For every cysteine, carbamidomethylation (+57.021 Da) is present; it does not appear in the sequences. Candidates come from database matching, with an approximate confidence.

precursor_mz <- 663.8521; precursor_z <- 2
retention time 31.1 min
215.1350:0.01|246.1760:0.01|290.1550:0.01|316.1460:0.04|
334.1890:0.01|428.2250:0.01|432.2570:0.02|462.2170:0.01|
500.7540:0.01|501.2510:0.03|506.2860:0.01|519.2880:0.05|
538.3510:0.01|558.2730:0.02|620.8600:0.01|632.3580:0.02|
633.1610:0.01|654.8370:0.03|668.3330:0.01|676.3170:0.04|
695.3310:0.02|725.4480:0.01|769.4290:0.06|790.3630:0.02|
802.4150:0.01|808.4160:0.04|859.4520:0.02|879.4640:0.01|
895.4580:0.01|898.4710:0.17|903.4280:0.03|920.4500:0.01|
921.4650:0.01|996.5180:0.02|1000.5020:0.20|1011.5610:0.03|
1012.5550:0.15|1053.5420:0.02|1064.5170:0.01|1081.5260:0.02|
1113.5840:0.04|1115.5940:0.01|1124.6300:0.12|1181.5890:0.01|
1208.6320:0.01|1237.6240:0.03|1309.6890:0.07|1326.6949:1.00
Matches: {"SDLLEHISWVK": "99%"}
Modified residues: none; Calculated mass: 1325.6980 Da; Matched intensity: 65%; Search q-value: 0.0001; Observed mass: 1325.690 Da
Assignments:
246.1760,y2
316.1460,b3
432.2570,y3
506.2860,y8^2
519.2880,y4
558.2730,b5
654.8370,prec-H2O^2
695.3310,b6
769.4290,y6
808.4160,b7
895.4580,b8
898.4710,y7
1011.5610,y8
1081.5260,b9
1124.6300,y9
1326.6949,prec
Likely also present: TLIPINVDATDR [z=2] - y6 676.3170, y7 790.3630, y9 1000.5020, y10 1113.5840

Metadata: The sample under study is from Periconia digitata. Sample conditions: strain: Y3 (CNCM I-4278); material: mycelium. Proteins were cut into peptides with trypsin. MS used: timsTOF Pro.